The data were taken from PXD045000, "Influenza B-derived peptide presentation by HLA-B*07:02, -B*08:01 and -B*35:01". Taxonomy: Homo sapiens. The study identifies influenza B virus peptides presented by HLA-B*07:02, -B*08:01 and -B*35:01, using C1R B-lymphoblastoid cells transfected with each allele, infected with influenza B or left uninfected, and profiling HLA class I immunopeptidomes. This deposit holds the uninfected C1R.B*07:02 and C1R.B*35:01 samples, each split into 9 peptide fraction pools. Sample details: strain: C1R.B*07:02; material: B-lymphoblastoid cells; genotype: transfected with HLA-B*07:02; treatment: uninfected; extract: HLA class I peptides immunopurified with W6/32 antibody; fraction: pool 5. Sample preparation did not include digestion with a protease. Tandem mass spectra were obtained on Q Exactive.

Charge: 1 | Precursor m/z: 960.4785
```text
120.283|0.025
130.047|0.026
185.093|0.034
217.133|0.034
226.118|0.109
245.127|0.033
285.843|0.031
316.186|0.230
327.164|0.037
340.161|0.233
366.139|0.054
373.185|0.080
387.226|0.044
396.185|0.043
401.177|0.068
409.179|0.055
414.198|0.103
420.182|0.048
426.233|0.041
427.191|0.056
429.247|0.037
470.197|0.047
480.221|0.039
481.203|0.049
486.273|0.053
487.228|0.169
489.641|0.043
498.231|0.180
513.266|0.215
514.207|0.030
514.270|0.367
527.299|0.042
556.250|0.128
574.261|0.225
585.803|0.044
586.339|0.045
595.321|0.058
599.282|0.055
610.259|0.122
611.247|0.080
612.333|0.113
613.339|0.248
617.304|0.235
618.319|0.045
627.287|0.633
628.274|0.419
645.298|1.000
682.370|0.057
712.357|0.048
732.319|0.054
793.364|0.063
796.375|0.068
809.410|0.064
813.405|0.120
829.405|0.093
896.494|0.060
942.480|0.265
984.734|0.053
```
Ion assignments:
185.093  int(PS)
217.133  a2
226.118  int(PQ)
245.127  b2
316.186  y3
340.161  int(PQN)
373.185  b3
387.226  y4
401.177  int(QNSA)
427.191  int(PQNS)
470.197  b4-NH3
487.228  b4
498.231  int(PQNSA)
556.250  b5-H2O
574.261  b5
617.304  a6
627.287  b6-H2O
628.274  b6-NH3
645.298  b6
796.375  y8-NH3
813.405  y8
Candidate: FPQNSAPSL
Probability: 0.99
Precursor error: -0.0 ppm; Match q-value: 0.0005; Species: Homo sapiens; Neutral mass: 959.471 Da